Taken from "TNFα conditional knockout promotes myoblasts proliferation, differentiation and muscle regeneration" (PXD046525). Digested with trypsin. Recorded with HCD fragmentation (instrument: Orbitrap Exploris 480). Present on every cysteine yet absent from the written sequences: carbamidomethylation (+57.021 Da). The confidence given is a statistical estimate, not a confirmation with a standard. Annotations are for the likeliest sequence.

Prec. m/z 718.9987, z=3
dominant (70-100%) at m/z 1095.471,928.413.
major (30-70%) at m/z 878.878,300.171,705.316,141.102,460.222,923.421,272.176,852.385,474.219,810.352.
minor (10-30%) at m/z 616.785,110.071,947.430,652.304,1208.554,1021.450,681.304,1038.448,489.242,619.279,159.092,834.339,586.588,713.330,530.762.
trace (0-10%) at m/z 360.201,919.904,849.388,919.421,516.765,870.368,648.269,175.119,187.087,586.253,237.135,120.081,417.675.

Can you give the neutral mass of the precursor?
Taking the proton mass 1.00728 off the m/z and then multiplying by 3 gives 2153.974 Da.

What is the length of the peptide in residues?
Peptide length = 18 residues.

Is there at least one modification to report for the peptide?
None to report.

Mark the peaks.
110.071 is immonium H; 120.081 is immonium F; 159.092 is immonium W; 175.119 is y1; 237.135 is internal-VH; 272.176 is a2; 300.171 is b2; 360.201 is y3; 474.219 is b7^2; 489.242 is y4; 530.762 is b8^2; 586.253 is y15^3; 586.588 is y15^3 isotope; 616.785 is b10^2; 619.279 is y16^3; 652.304 is b11^2; 681.304 is y17^3; 705.316 is y6; 810.352 is y14^2; 852.385 is y7; 870.368 is y15-NH3^2; 878.878 is y15^2; 919.904 is y16-NH3^2; 923.421 is y8; 928.413 is y16^2; 947.430 is b7; 1021.450 is y17^2; 1038.448 is y9; 1095.471 is y10; 1208.554 is y11

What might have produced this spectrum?
1. IWVHNCHIGDAFSEEANR [99%]